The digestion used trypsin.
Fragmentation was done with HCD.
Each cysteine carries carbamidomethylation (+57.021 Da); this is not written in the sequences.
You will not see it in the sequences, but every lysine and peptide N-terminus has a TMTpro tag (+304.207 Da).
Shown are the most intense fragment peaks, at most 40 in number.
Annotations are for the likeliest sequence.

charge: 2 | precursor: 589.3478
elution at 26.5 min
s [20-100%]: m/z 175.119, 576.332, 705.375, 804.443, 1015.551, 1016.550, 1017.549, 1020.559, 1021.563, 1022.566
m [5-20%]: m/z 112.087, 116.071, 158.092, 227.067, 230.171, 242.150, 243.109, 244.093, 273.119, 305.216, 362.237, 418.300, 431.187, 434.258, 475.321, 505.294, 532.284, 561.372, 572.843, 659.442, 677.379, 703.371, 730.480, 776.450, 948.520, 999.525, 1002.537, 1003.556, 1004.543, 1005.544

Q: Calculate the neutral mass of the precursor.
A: The m/z less the proton mass (1.00728), all multiplied by 2, is 1176.681 Da.

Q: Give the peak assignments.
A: y1 +R 175.119; y7 703.371; b1 +G 362.237; b2 +L 475.321; b4 +LA 659.442; b5 +A 730.480; y1-NH3 158.092; y2-NH3 273.119; y4-NH3 431.187; imm. R-NH3 112.087; cleaved tag 305.216

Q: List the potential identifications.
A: GLLAAGTDR (98%)

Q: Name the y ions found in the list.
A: y1 and y7.

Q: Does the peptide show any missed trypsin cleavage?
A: Missed cleavages: none.

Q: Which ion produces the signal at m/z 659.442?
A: m/z 659.442 represents b4, namely the first 4 residues (GLLA), charge 1+.

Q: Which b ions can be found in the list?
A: b1, b2, b4 and b5.